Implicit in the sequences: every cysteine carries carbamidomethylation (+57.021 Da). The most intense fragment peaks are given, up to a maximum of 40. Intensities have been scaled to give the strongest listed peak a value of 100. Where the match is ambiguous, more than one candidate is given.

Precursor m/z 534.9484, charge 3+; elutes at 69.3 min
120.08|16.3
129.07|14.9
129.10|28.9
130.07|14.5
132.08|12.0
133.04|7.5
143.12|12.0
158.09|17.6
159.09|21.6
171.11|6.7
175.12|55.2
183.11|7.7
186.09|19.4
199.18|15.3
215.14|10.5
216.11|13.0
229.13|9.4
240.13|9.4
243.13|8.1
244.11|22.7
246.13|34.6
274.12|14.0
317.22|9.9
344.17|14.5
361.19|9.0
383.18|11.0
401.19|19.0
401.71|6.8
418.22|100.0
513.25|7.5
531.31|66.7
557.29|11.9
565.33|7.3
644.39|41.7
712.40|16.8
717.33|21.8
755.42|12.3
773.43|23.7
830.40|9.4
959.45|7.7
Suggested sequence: CLKEEGLELIGWR
Estimated probability: 99%
Modifications: only the fixed ones
Molecular formula: C71H115N19O21S
Calculated monoisotopic mass: 1601.8236 Da
Error: -0.1 ppm
Share of listed intensity explained: 72%
Bond coverage: 8 of 12
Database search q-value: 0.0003
Ion assignments: [(133.04, "a(1)"), (143.12, "int. GL-CO"), (158.09, "y(1)-NH3"), (159.09, "W immonium"), (171.11, "int. GL"), (175.12, "y(1)"), (215.14, "int. LE-CO"), (216.11, "int. GW-CO"), (243.13, "int. LE"), (244.11, "int. GW"), (246.13, "a(2)"), (274.12, "b(2)"), (344.17, "y(2)-NH3"), (361.19, "y(2)"), (401.19, "y(3)-NH3"), (418.22, "y(3)"), (513.25, "b(4)-H2O"), (531.31, "y(4)"), (644.39, "y(5)"), (717.33, "b(6)"), (755.42, "y(6)-H2O"), (773.43, "y(6)"), (830.40, "b(7)"), (959.45, "b(8)")]

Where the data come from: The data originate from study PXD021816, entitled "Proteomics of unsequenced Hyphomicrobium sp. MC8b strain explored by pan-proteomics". This sample is of Hyphomicrobium sp. MC8b origin. Sample conditions: strain: MC8b; material: cells; medium: mineral minimal medium; time: exponential phase; genome: PRJEB40967. The protein sample was treated with trypsin for digestion. Mass spectrometer: Q Exactive HF.